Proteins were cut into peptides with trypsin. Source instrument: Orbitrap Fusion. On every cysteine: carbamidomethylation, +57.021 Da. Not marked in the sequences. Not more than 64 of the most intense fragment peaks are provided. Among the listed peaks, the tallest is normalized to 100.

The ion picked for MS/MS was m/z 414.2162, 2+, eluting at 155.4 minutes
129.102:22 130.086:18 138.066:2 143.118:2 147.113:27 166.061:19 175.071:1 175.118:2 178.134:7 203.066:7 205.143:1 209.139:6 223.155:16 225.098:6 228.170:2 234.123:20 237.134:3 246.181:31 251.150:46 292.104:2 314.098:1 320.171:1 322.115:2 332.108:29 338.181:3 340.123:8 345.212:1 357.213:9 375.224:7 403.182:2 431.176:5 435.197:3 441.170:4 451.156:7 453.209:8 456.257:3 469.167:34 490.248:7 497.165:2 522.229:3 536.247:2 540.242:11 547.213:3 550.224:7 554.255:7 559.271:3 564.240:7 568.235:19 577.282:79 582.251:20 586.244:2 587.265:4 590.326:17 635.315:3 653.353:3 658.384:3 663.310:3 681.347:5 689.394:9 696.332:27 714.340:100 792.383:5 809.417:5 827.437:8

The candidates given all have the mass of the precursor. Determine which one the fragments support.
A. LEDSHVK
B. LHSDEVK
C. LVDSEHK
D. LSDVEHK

Option B: LHSDEVK. Ion matches (b and y): 4 for A, 10 for B, 2 for C and 2 for D.

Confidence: firm, 99%
Peak labels: y6 (714.340), y5 (577.282), b2 (251.150), internal HSDE (469.167), y2 (246.181), internal SDE (332.108), y1 (147.113), y6-H2O (696.332), y1-H2O (129.102), b5 (582.251), y1-NH3 (130.086), a2 (223.155), y3-H2O (357.213), b4 (453.209), internal HSD (340.123), b5-H2O (564.240), y4 (490.248), internal SD (203.066), a5 (554.255), y3 (375.224), internal HS (225.098), internal SDEV (431.176), b3 (338.181), b6-H2O (663.310), y5-H2O (559.271), b4-H2O (435.197), internal HSD-H2O (322.115), y2-H2O (228.170), internal SDE-H2O (314.098), b3-H2O (320.171), internal SD-CO (175.071)